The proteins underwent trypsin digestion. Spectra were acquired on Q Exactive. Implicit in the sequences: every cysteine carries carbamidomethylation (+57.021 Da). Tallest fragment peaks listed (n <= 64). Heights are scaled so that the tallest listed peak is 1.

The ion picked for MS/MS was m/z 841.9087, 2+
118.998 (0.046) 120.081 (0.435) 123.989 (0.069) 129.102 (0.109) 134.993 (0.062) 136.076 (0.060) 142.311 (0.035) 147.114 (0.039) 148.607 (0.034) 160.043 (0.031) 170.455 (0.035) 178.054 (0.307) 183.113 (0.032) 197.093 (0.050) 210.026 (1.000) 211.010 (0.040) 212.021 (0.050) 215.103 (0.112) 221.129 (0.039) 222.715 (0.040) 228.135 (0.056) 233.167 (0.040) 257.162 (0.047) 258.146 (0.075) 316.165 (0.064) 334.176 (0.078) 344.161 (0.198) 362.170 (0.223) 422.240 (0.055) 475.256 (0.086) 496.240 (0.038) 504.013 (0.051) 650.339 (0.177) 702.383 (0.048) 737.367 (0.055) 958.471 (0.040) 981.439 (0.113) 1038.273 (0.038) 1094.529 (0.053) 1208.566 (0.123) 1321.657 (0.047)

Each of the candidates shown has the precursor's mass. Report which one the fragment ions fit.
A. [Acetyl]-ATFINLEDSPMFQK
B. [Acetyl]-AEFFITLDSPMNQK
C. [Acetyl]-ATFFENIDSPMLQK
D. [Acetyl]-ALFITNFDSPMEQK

The answer is A. Looking at matched b and y ions, we get 12 for A, 1 for B, 4 for C and 3 for D.

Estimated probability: 0.99
Peaks accounted for: {"y1": 147.114, "y3": 422.240, "y5": 650.339, "y6": 737.367, "y8": 981.439, "y9": 1094.529, "y10": 1208.566, "y11": 1321.657, "b2": 215.103, "b3": 362.170, "b4": 475.256, "b6": 702.383, "y1-H2O": 129.102, "y2-H2O": 257.162, "y2-NH3": 258.146, "b2-H2O": 197.093, "b3-H2O": 344.161, "a3": 334.176, "int IN": 228.135, "imm(F)": 120.081}